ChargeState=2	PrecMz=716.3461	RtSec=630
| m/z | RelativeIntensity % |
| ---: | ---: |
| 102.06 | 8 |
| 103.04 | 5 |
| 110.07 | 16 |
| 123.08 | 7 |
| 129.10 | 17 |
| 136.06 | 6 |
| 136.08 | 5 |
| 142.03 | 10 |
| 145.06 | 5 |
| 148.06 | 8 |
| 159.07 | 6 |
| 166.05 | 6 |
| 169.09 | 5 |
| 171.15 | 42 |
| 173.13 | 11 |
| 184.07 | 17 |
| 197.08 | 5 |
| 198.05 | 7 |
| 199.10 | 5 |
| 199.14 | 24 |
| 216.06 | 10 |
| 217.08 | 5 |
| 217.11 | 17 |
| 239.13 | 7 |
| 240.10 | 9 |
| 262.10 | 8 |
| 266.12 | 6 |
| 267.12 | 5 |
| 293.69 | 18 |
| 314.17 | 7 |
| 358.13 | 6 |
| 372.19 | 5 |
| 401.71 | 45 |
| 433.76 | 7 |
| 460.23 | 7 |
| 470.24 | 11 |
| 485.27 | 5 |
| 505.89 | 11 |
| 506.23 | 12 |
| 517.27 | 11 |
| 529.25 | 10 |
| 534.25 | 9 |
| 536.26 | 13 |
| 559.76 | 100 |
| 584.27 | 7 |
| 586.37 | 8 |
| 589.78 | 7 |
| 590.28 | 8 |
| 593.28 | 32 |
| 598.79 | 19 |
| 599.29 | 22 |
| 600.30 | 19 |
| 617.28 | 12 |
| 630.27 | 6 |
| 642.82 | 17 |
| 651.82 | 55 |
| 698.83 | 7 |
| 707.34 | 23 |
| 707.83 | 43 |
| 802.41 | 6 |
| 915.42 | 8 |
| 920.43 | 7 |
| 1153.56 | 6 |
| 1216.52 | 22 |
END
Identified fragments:
102.06 → immonium E
148.06 → y1
171.15 → a2
199.14 → b2
262.10 → y2
314.17 → b3
401.71 → y6^2
517.27 → y4
536.26 → b9^2
559.76 → y9^2
617.28 → y10^2
630.27 → b6
642.82 → b11^2
707.34 → precursor-H2O^2
707.83 → precursor-NH3^2
802.41 → y6
915.42 → b8
1153.56 → b10-NH3
1216.52 → y10-NH3
Top candidate: VVDSNDRERVNE (prob. 99%)
Monoisotopic mass: 1430.6750 Da; Precursor error: +1.9 ppm; Explained intensity: 46%; Precursor neutral mass: 1430.678 Da; Stretches of unproven order: S4-D6, R7-E8

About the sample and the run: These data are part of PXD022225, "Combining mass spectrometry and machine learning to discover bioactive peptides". Sample: Mus musculus. Conditions of this sample: material: brain; strain: C57BL/KS; genotype: Lepr db/+; health: lean control; time: age 15 weeks. The samples were not digested with a protease. The experiment used HCD for fragmentation.